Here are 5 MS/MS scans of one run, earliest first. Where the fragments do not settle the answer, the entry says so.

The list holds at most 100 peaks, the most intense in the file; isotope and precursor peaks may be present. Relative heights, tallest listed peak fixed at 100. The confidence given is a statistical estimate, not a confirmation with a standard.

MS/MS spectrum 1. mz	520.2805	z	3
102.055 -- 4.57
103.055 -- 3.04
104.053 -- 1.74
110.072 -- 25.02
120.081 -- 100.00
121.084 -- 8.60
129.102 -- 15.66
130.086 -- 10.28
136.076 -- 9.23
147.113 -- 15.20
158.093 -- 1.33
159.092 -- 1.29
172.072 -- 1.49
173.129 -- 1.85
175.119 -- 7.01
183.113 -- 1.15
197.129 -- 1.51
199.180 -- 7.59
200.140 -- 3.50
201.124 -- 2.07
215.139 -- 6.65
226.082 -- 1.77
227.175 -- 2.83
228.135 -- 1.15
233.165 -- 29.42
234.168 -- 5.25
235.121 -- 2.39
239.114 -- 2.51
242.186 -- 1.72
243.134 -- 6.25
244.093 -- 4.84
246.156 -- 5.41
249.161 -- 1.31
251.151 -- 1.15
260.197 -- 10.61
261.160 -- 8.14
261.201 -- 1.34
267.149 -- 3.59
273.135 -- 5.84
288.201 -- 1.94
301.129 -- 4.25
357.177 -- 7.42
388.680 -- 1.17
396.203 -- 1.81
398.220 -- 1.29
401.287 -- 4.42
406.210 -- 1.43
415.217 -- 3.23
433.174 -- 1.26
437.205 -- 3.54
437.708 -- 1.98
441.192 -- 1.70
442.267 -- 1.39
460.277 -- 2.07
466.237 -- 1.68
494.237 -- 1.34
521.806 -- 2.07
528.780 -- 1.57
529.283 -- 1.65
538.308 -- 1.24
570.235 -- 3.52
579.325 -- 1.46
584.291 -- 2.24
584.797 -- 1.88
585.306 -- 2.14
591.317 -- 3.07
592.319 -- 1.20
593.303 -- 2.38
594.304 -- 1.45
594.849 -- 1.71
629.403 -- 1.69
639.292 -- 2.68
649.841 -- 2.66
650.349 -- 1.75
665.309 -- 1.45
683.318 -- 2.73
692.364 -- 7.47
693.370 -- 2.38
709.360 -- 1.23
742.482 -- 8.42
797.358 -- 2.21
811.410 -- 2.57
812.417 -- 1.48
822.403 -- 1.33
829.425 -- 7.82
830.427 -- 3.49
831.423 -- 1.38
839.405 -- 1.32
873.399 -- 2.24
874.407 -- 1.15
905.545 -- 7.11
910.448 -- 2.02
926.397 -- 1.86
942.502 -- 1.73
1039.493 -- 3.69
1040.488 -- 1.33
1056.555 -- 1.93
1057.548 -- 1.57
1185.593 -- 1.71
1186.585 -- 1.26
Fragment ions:
* 147.11 = y1
* 260.20 = y2
* 460.28 = y4
* 591.32 = y5
* 692.36 = y6
* 829.43 = y7
* 415.22 = y7++
* 942.50 = y8
* 1056.56 = y9
* 528.78 = y9++
* 1185.59 = y10
* 593.30 = y10++
* 649.84 = y11++
* 261.16 = b2
* 129.10 = y1-H2O
* 130.09 = y1-NH3
* 242.19 = y2-H2O
* 442.27 = y4-H2O
* 811.41 = y7-H2O
* 406.21 = y7-H2O++
* 584.29 = y10-H2O++
* 233.17 = a2
* 199.18 = internal LI-CO
* 200.14 = internal NI-CO
* 215.14 = internal IE-CO
* 226.08 = internal EN-H2O
* 227.18 = internal LI
* 228.14 = internal NI
* 239.11 = internal HT
* 243.13 = internal IE
* 244.09 = internal EN
* 251.15 = internal IH
* 357.18 = internal IEN
* 433.17 = internal TMAE
* 441.19 = internal HTMA
* 494.24 = internal ENIH
* 102.06 = immonium E
* 104.05 = immonium M
* 110.07 = immonium H
* 120.08 = immonium F
* 121.08 = immonium F isotope
* 234.17 = a2 isotope
* 261.20 = y2 isotope
* 529.28 = y9++ isotope
* 584.80 = y10-H2O++ isotope
* 592.32 = y5 isotope
* 693.37 = y6 isotope
* 812.42 = y7-H2O isotope
* 830.43 = y7 isotope
* 831.42 = y7 2nd isotope
Candidate: FLIENIHTMAELK
ID confidence: near certain, 99%
Runners-up: none

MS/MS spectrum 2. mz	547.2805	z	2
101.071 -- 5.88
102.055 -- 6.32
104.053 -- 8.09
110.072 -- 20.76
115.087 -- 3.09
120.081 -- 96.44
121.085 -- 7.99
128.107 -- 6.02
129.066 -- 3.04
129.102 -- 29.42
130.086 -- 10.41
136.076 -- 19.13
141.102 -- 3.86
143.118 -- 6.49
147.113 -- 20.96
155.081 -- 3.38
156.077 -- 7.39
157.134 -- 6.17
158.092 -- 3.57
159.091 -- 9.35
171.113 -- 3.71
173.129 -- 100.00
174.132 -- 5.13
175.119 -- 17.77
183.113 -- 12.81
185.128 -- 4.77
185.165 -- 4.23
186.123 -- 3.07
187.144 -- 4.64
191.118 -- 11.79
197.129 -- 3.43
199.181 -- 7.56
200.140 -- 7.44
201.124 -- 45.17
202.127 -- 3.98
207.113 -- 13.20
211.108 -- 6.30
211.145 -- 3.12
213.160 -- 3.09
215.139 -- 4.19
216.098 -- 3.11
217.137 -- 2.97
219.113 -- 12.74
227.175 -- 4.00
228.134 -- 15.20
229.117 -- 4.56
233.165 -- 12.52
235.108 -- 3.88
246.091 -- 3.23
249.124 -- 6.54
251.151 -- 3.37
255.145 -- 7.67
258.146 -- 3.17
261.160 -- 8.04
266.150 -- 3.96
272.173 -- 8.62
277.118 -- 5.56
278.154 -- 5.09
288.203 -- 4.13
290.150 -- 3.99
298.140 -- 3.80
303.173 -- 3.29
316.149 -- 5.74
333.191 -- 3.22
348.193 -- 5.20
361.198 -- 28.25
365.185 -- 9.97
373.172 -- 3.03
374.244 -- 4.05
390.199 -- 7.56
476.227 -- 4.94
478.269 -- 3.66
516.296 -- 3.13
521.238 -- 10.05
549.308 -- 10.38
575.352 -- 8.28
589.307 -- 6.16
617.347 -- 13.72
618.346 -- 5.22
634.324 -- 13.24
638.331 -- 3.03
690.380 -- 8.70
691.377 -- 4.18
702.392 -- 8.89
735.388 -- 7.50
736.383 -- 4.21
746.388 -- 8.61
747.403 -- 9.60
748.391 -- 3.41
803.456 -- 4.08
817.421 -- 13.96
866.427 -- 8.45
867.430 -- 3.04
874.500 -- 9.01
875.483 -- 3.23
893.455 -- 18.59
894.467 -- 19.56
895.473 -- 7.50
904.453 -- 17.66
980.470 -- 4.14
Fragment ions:
* 147.11 = y1
* 278.15 = y2
* 365.19 = y3
* 478.27 = y4
* 549.31 = y5
* 735.39 = y6
* 866.43 = y7
* 980.47 = y8
* 228.13 = b2
* 129.10 = y1-H2O
* 130.09 = y1-NH3
* 266.15 = y5-H2O++
* 211.11 = b2-NH3
* 200.14 = a2
* 104.05 = immonium M
* 159.09 = immonium W
* 867.43 = y7 isotope
Candidate: LNMWALSMK
ID confidence: very likely, 90%
Runners-up: none

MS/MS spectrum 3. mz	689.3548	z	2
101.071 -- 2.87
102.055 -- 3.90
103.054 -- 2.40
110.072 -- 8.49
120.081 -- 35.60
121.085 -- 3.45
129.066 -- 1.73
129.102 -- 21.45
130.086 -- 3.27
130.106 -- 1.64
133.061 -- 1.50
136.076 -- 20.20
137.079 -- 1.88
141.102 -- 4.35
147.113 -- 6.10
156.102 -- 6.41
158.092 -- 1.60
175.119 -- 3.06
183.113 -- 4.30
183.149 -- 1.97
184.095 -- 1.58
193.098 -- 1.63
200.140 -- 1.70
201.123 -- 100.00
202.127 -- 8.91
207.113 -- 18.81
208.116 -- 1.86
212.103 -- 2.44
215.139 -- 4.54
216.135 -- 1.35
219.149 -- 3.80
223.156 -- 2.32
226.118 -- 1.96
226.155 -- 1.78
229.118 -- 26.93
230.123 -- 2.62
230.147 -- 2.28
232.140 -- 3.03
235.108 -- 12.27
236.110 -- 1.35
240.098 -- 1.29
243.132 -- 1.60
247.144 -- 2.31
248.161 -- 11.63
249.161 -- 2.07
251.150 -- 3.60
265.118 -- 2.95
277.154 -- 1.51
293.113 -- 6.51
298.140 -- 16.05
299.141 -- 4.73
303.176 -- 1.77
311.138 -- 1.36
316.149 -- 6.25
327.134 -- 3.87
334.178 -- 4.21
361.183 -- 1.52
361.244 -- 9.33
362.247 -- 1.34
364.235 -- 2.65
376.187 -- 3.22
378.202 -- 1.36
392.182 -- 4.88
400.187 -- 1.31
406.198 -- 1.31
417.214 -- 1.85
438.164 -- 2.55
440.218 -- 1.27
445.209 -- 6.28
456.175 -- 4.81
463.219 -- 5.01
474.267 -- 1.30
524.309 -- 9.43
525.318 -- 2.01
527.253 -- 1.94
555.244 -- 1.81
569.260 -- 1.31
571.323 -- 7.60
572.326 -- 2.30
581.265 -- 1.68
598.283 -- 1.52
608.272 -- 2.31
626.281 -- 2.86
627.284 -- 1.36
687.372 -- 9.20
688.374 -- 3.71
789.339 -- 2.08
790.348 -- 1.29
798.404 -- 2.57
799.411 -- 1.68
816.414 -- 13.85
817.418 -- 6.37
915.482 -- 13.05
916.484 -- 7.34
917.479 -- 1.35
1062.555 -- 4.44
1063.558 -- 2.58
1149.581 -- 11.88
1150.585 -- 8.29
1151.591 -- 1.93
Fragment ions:
* 147.11 = y1
* 248.16 = y2
* 361.24 = y3
* 524.31 = y4
* 687.37 = y5
* 816.41 = y6
* 915.48 = y7
* 1062.56 = y8
* 1149.58 = y9
* 229.12 = b2
* 316.15 = b3
* 463.22 = b4
* 129.10 = y1-H2O
* 130.09 = y1-NH3
* 230.15 = y2-H2O
* 798.40 = y6-H2O
* 298.14 = b3-H2O
* 445.21 = b4-H2O
* 201.12 = a2
* 207.11 = internal SF-CO
* 215.14 = internal LT
* 219.15 = internal FV-CO
* 235.11 = internal SF
* 247.14 = internal FV
* 249.16 = internal YL-CO
* 265.12 = internal EY-CO
* 277.15 = internal YL
* 293.11 = internal EY
* 299.14 = internal YY-CO
* 327.13 = internal YY
* 334.18 = internal SFV
* 376.19 = internal FVE
* 378.20 = internal YLT
* 392.18 = internal VEY
* 438.16 = internal EYY-H2O
* 440.22 = internal YYL
* 456.18 = internal EYY
* 555.24 = internal VEYY
* 569.26 = internal EYYL
* 102.06 = immonium E
* 120.08 = immonium F
* 136.08 = immonium Y
* 121.09 = immonium F isotope
* 130.11 = y1-H2O isotope
* 137.08 = immonium Y isotope
* 202.13 = a2 isotope
* 208.12 = internal SF-CO isotope
* 230.12 = b2 isotope
* 236.11 = internal SF isotope
* 362.25 = y3 isotope
* 688.37 = y5 isotope
* 799.41 = y6-H2O isotope
* 817.42 = y6 isotope
* 916.48 = y7 isotope
* 917.48 = y7 2nd isotope
* 1063.56 = y8 isotope
* 1150.59 = y9 isotope
* 1151.59 = y9 2nd isotope
Candidate: DISFVEYYLTK
ID confidence: near certain, 99%
Runners-up: none

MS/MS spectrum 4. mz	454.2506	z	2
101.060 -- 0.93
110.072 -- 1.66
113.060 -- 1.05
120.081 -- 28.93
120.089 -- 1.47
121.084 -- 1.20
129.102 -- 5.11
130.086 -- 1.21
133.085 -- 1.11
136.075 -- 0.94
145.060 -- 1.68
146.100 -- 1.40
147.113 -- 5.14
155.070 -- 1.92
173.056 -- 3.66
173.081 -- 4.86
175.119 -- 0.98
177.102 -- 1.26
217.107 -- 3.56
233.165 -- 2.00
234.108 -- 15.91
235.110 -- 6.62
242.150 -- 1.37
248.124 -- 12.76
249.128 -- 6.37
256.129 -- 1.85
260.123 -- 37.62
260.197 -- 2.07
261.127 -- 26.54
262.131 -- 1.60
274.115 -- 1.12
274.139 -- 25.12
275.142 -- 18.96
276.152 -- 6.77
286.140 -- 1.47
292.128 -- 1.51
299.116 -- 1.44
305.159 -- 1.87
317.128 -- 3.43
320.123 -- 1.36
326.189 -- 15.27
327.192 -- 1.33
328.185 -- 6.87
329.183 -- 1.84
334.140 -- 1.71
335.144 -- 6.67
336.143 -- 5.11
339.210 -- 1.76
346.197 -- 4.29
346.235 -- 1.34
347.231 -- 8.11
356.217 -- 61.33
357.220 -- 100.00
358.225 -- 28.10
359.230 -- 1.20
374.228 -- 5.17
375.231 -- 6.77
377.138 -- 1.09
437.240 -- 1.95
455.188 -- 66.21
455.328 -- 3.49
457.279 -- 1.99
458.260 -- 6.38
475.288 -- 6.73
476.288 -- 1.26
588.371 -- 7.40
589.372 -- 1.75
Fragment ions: nothing assigned
Candidate: none found

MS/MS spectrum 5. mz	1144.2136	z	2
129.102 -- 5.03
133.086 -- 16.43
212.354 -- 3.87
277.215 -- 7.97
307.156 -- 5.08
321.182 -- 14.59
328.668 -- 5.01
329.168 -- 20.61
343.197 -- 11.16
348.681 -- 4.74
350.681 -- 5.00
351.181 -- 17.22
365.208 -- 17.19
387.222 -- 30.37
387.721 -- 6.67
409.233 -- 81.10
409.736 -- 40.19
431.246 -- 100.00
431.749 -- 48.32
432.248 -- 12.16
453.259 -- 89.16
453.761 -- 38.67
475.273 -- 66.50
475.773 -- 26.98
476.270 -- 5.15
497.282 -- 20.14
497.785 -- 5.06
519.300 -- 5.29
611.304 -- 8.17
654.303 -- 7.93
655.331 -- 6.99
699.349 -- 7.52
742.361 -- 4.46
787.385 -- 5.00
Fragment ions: nothing assigned
Candidate: unidentified

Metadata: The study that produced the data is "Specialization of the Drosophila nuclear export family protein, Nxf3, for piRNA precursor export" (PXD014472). Material from Drosophila melanogaster was analysed. Ovaries from about 100 w1118 flies lysed in RIPA buffer, Nxf3 immunoprecipitated with an antibody on protein A/G magnetic beads, trypsin-digested on beads, analysed on a Q Exactive HF and searched with SequestHT in Proteome Discoverer 2.2. Recorded for this sample: strain: w1118; material: ovary; genotype: wild type (control); time: 3-5 days old; treatment: Nxf3 immunoprecipitation; extract: anti-Nxf3 immunoprecipitate, on-bead trypsin digest. For digestion, trypsin was used. Fragmentation was carried out by HCD, with Q Exactive HF as the instrument.